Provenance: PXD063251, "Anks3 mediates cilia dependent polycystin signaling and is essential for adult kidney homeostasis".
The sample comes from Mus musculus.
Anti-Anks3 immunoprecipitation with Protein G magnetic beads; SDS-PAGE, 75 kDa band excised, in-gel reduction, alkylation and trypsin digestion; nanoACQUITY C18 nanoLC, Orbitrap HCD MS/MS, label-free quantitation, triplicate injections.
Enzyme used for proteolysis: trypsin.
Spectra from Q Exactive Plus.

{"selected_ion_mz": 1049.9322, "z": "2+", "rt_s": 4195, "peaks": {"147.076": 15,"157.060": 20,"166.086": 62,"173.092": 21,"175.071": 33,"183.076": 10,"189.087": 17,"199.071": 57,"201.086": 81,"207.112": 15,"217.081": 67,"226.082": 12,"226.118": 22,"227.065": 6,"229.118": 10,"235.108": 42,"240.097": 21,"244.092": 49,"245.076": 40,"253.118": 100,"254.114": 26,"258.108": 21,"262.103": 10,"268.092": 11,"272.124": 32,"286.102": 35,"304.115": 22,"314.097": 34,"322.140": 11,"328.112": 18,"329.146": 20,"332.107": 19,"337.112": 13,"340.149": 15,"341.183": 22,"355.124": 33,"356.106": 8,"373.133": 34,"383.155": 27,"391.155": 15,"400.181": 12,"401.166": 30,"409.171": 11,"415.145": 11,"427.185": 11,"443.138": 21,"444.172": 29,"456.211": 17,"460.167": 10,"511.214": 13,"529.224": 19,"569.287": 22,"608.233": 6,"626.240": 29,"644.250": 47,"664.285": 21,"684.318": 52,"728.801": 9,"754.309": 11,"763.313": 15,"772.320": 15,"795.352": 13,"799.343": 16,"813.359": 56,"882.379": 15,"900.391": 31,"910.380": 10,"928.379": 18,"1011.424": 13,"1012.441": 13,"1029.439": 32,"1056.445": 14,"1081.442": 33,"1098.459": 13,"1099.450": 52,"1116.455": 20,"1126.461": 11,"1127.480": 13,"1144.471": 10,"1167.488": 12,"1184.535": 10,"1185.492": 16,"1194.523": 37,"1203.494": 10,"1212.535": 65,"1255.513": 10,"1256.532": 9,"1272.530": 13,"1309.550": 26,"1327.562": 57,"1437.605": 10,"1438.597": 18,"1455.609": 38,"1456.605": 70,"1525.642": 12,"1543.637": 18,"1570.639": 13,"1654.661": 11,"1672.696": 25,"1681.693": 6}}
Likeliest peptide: EAAEQDPDKDIDESESSSF
Estimated probability: 99%
Backbone bonds with an ion: 14 of 18; Protein match: Crooked neck-like protein 1 (Crnkl1, P63154); Protein's organism: Mus musculus
Ions assigned: [(147.076, "int(SS-CO)"), (157.060, "int(SS-H2O)"), (166.086, "y1+"), (173.092, "a2+"), (175.071, "int(SS)"), (183.076, "b2-H2O+"), (189.087, "int(ES-CO)"), (199.071, "int(ES-H2O)"), (201.086, "b2+"), (217.081, "int(ES)"), (227.065, "int(DE-H2O)"), (229.118, "int(DI)"), (235.108, "y2-H2O+"), (240.097, "int(EQ-H2O)"), (244.092, "int(QD)"), (245.076, "int(DE)"), (253.118, "y2+"), (254.114, "b3-H2O+"), (258.108, "int(EQ)"), (262.103, "int(SSS)"), (272.124, "b3+"), (286.102, "int(SES-H2O)"), (304.115, "int(SES)"), (314.097, "int(DES-H2O)"), (322.140, "y3-H2O+"), (328.112, "int(DPD)"), (329.146, "int(AEQ)"), (332.107, "int(DES)"), (340.149, "y3+"), (341.183, "int(PDK)"), (355.124, "int(EQD-H2O)"), (373.133, "int(EQD)"), (383.155, "b4-H2O+"), (400.181, "int(AAEQ)"), (401.166, "b4+"), (409.171, "y4-H2O+"), (427.185, "y4+"), (444.172, "int(AEQD)"), (456.211, "int(DPDK)"), (511.214, "b5-H2O+"), (529.224, "b5+"), (626.240, "b6-H2O+"), (644.250, "b6+"), (664.285, "b12++"), (684.318, "int(PDKDID)"), (728.801, "b13++"), (763.313, "b14-H2O++"), (772.320, "b14++"), (1081.442, "b10-H2O+"), (1099.450, "b10+"), (1184.535, "a11+"), (1194.523, "b11-H2O+"), (1212.535, "b11+"), (1309.550, "b12-H2O+"), (1327.562, "b12+"), (1437.605, "y13-H2O+"), (1438.597, "b13-H2O+"), (1455.609, "y13+"), (1456.605, "b13+"), (1543.637, "b14+"), (1570.639, "y14+"), (1654.661, "b15-H2O+")]